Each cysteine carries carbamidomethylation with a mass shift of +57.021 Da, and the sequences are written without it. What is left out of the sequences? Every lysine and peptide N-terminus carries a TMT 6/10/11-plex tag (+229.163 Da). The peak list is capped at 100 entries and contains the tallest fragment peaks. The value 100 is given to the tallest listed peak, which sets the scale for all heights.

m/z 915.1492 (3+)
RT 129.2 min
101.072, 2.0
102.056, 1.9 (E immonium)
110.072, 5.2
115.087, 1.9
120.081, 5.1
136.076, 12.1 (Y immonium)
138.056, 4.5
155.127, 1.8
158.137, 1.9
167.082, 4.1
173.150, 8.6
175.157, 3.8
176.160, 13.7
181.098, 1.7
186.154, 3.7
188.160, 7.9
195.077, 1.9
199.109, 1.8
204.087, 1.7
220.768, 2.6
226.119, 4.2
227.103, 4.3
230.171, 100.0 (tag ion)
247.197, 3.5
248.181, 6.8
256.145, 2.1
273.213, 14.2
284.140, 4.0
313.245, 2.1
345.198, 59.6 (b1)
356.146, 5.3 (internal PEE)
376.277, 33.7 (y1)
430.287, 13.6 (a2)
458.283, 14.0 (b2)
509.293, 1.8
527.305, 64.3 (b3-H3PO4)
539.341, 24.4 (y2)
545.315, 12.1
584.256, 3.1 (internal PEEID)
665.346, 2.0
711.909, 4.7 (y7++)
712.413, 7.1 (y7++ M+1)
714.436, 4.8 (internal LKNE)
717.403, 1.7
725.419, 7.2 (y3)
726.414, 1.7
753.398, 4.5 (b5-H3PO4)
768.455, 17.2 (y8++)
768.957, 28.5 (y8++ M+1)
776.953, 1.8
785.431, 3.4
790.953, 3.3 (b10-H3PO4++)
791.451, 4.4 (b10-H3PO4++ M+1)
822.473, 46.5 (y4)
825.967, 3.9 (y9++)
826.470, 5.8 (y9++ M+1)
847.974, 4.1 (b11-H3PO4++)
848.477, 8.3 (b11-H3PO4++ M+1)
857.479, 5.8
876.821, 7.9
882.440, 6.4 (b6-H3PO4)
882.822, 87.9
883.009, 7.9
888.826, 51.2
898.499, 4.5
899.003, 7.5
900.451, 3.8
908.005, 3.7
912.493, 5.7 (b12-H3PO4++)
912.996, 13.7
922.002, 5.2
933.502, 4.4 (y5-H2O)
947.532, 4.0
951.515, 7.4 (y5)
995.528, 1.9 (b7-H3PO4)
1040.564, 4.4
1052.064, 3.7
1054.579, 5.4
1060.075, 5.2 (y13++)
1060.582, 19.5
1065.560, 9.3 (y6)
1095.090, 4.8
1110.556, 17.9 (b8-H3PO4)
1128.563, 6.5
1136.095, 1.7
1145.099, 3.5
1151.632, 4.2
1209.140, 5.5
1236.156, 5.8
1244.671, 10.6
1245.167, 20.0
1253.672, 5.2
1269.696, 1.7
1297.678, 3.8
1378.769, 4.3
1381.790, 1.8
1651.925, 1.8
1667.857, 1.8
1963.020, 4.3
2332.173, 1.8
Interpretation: DIS[+79.9663]PEEIDLKNEPWYK
Est. probability: 0.99
PTMs: phosphorylation on S3 | Formula: C114[13C]12H195N23[15N]3O39P | Precursor mass error: +4.8 ppm | Bonds covered: 12 of 15 | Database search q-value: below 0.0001 | Protein match: Sorbin and SH3 domain-containing protein 1 (Sorbs1, Q62417) | Position in protein: 343-358 | Protein's organism: Mus musculus | Order taken from the database: P4-I7

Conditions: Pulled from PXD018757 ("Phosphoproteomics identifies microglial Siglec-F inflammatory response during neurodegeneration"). In terms of species, the sample is from Mus musculus. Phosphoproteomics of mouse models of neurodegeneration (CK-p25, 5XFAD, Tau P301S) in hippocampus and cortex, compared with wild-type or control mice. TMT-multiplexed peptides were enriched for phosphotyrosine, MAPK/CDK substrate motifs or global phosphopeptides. Conditions of this sample: method: TMT labelled, phosphopeptide enrichment, LC-MS/MS. Proteolysis: trypsin. The peptide ions were fragmented by HCD.